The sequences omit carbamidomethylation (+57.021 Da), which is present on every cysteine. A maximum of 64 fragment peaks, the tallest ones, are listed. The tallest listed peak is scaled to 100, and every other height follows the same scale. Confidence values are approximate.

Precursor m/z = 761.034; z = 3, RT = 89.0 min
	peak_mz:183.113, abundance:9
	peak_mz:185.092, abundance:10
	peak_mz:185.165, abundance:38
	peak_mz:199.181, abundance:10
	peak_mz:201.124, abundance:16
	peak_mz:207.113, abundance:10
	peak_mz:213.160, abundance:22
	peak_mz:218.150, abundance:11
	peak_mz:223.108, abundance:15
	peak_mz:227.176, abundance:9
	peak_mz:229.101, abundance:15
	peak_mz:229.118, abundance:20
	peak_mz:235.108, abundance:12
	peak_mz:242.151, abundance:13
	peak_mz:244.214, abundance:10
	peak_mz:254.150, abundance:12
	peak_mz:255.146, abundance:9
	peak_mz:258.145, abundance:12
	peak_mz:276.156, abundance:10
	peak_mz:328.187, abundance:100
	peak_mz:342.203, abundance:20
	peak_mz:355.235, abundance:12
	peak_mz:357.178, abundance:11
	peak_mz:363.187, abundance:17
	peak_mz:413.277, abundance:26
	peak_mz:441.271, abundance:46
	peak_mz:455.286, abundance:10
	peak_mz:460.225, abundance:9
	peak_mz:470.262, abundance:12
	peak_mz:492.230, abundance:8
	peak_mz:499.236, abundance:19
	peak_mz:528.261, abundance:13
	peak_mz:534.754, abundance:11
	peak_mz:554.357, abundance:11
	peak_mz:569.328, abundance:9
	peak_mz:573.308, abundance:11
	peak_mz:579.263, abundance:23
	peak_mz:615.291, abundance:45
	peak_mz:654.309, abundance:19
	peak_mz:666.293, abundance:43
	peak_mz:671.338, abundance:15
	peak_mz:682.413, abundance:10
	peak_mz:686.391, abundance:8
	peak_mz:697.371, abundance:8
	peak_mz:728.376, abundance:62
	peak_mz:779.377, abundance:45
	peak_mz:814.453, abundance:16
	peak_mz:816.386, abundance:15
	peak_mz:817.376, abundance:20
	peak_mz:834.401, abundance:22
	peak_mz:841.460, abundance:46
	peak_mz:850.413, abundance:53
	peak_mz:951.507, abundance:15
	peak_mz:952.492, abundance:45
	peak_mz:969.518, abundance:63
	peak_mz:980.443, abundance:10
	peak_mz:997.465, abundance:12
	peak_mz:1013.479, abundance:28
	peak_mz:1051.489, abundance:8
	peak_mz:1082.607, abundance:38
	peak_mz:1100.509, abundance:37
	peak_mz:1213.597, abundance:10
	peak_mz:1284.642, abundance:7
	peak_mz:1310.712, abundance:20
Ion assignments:
276.156 → y2 +EK
363.187 → y3 +S
492.230 → y4 +E
579.263 → y5 +S
666.293 → y6 +S
779.377 → y7 +L
850.413 → y8 +A
1013.479 → y9 +Y
1100.509 → y10 +S
1213.597 → y11 +L
1284.642 → y12 +A
671.338 → b6
834.401 → b7 +Y
997.465 → b8 +Y
258.145 → y2-H2O
654.309 → b6-NH3
816.386 → b7-H2O
817.376 → b7-NH3
980.443 → b8-NH3
Proposed peptide: QSLDNLYYALSYALSSESEK
Chance of being right: 99%
Monoisotopic mass: 2280.0798 Da
Share of listed intensity explained: 30%
Bonds covered: 13 of 19
From protein: Ral GTPase-activating protein subunit alpha/beta N-terminal domain-containing protein (EHI_166480, C4M7F4)
Residues: 379-398
Species: Entamoeba histolytica

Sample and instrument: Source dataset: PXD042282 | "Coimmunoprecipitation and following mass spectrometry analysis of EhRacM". Source organism: Entamoeba histolytica HM-1:IMSS. The sample: strain: HM-1:IMSS; material: trophozoites; genotype: HA-EhRacM overexpression; treatment: DSP crosslinking; medium: BIS medium; extract: anti-HA co-immunoprecipitation eluate. Protease for the digest: trypsin. The data come from Orbitrap Fusion Lumos.